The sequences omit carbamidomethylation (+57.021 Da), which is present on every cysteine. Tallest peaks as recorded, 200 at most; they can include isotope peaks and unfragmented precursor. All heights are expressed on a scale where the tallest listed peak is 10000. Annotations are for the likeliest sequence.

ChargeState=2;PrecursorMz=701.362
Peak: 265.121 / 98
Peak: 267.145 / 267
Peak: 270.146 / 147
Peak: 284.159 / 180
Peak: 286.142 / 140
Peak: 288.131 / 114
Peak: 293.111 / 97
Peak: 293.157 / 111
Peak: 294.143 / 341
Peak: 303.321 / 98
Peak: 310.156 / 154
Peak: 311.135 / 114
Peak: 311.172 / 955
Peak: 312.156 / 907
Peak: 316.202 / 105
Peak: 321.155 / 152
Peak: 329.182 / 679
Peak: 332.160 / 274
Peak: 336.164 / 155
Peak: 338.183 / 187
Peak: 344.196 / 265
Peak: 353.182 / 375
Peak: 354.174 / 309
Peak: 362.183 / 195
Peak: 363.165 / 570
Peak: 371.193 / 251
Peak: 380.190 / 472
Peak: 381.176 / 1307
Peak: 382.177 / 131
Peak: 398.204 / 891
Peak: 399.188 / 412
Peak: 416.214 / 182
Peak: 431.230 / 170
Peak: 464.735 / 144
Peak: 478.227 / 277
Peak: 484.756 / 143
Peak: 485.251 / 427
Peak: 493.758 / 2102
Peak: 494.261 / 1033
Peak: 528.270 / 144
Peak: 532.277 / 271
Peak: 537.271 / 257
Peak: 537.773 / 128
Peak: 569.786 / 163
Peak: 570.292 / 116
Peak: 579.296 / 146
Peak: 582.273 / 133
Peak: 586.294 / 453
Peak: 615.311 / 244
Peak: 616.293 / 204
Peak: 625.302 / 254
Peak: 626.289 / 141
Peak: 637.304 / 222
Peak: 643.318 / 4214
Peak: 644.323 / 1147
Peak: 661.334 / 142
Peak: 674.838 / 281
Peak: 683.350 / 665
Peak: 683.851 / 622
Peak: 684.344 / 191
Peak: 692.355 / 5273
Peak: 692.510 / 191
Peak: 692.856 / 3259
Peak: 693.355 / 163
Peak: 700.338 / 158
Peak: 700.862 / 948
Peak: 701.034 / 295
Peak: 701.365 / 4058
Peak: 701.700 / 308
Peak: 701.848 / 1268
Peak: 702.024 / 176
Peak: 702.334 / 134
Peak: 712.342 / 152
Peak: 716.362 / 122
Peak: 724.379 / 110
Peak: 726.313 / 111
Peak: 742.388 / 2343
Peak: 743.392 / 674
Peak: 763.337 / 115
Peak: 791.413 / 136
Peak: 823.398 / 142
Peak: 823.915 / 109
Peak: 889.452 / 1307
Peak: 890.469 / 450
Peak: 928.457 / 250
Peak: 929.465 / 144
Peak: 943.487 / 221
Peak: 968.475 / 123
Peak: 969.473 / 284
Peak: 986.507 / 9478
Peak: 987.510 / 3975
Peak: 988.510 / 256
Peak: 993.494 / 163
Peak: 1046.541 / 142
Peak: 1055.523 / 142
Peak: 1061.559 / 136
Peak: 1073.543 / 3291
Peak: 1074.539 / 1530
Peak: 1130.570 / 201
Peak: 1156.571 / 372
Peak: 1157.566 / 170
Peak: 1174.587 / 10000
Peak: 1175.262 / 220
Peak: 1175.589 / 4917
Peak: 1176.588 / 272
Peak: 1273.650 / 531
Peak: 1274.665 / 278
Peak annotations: 1174.587 -> y_10+ | 986.507 -> y_8+ | 692.355 -> parent-H2O++ | 1175.589 -> y_10+ M+1 | 643.318 -> y_5+ | 701.365 -> parent++ | 987.510 -> y_8+ M+1 | 1073.543 -> y_9+ | 692.856 -> parent-H2O++ M+1 | 742.388 -> y_6+ | 493.758 -> y_8++ | 1074.539 -> y_9+ M+1 | 889.452 -> y_7+ | 644.323 -> y_5+ M+1 | 494.261 -> y_8++ M+1 | 311.172 -> b_3-H2O+ | 312.156 -> b_3-NH3+ | 398.204 -> b_4-H2O+ | 329.182 -> b_3+ | 743.392 -> y_6+ M+1 | 1273.650 -> y_11+ | 586.294 -> y_4+ | 485.251 -> y_3+ | 399.188 -> b_4-NH3+ | 1156.571 -> y_10-H2O+ | 969.473 -> y_8-NH3+ | 332.160 -> int. SPF | 1176.588 -> y_10+ M+2 | 344.196 -> int. PFV | 537.271 -> y_9++ | 988.510 -> y_8+ M+2 | 625.302 -> y_5-H2O+ | 338.183 -> y_2+ | 416.214 -> b_4+ | 431.230 -> int. SPFV | 1157.566 -> y_10-H2O+ M+1 | 693.355 -> parent-H2O++ M+2 | 321.155 -> y_2-NH3+ | 528.270 -> y_9-H2O++ | 484.756 -> y_8-H2O++ | 1046.541 -> b_10-H2O+ | 1055.523 -> y_9-H2O+ | 626.289 -> y_5-NH3+ | 286.142 -> int. TSP | 537.773 -> y_9++ M+1 | 724.379 -> y_6-H2O+
Call: QVTSPFVGTFYR - confident
Calculated mass: 1400.7089 Da; Measured neutral mass: 1400.709 Da; Cleavage: one end was not made by the enzyme

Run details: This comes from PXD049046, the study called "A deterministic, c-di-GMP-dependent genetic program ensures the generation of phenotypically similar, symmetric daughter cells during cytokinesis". The sample was sourced from Myxococcus xanthus. Experimental condition: material: cells; treatment: biotin 100 µM and cephalexin 35 µg/ml; time: 4 h; medium: 1% CTT liquid medium; extract: streptavidin enrichment of biotinylated proteins, on-bead tryptic digest. Protein digestion was performed with trypsin. MS instrument: Orbitrap Exploris 480 | fragmentation: HCD.